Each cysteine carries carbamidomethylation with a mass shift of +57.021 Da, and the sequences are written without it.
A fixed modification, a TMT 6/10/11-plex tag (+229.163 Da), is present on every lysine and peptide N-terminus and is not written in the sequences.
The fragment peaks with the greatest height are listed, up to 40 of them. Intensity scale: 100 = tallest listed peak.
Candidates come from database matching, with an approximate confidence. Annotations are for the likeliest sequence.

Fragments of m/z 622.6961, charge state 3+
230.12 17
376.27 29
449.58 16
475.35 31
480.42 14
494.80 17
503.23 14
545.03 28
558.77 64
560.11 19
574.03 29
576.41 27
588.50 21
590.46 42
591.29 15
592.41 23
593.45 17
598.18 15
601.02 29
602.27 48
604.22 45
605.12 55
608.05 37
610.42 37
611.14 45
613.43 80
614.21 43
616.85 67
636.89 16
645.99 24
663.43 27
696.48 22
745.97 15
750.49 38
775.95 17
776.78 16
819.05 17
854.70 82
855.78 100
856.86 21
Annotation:
* 376.27 = y1+
* 475.35 = y2+
* 576.41 = y3+
* 663.43 = y4+
* 750.49 = y5+
* 494.80 = b5++
* 558.77 = b6++
* 602.27 = b7++
* 645.99 = b8++
* 696.48 = b9++
* 745.97 = b10++
* 636.89 = b8-H2O++
* 616.85 = prec-H2O+++
Ranking:
1. KGSPCQSSTVK, 0.99
Mods: only the fixed ones
Elemental formula: C71[13C]12H143N18[15N]3O24S
Mass error: +0.8 ppm
Explained intensity: 32%
Bonds covered: 6 of 10
Protein match: Unconventional myosin-IXa (MYO9A, B2RTY4)
Residues: 1608-1618
Order taken from the database: K1-C5

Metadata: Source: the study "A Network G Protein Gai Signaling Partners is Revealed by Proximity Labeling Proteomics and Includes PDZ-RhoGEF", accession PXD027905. The sample originates from Homo sapiens. The protease here was trypsin. Instrument and fragmentation method: Orbitrap Fusion, CID. MS2 resolution: low (0.5 m/z tolerance).